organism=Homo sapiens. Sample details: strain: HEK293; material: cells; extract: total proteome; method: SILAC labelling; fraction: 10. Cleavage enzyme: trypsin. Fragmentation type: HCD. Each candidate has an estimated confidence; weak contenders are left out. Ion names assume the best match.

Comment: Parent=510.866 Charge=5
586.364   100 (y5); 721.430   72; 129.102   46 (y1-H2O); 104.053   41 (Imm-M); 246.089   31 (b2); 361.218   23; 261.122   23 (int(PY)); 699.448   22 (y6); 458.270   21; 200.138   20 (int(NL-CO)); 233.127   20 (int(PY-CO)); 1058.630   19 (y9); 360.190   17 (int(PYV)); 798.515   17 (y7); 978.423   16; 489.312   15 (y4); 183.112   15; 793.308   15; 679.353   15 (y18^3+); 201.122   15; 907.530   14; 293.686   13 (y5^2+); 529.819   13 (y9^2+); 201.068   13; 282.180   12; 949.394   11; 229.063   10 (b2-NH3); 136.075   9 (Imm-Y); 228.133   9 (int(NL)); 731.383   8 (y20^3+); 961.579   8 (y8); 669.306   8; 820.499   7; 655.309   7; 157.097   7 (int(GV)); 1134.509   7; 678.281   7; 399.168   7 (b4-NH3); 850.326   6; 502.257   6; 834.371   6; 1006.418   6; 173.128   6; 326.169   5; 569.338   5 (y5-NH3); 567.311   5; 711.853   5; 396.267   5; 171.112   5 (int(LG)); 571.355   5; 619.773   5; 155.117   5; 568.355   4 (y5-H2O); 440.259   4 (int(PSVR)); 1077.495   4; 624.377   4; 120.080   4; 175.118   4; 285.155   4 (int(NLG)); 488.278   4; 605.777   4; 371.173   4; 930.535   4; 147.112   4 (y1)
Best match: MNLGVGAYRDDN[+0.9840]GKPYVLPSVRK, probability 0.98
Formula: C112H180N32O34S; Monoisotopic mass: 2549.3060 Da; Explained intensity: 58%; Bond coverage: 10 of 22; Protein: Aspartate aminotransferase, mitochondrial (GOT2, P00505); Location: 60-82; Protein's organism: Homo sapiens